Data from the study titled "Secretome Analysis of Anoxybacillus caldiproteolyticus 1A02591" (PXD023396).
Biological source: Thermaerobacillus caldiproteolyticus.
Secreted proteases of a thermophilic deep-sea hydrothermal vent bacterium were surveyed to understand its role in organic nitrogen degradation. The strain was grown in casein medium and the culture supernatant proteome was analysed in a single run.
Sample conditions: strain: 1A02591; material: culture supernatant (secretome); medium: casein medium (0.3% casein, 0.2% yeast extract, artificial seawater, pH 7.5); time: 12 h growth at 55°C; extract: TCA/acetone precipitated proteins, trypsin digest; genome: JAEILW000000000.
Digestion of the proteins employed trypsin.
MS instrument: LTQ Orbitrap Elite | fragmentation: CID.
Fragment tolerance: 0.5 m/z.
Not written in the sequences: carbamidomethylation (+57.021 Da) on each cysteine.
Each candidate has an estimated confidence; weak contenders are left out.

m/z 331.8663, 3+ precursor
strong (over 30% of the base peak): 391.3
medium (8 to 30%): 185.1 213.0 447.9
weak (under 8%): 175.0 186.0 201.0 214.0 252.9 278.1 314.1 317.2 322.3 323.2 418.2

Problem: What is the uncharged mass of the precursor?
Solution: The value is 992.577 Da, the product of (m/z − 1.00728) and 3.

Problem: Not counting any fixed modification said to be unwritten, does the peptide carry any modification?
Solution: None.

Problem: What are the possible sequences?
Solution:
#1 VILLHGEGR 0.99

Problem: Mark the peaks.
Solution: a2 = 185.1 | b2 = 213.0 | y5++ = 278.1 | y7++ = 391.3 | y4 = 418.2 | y8++ = 447.9

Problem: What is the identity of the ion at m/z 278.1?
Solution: m/z 278.1 corresponds to y5++, i.e. the last 5 residues (HGEGR), charge 2+.

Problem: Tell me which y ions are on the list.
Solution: y4, y5, y7 and y8.

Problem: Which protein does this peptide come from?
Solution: Enoyl-CoA hydratase (HNR31_000487, A0A7V9Z4D7), residues 48 to 56.

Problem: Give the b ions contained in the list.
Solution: b2.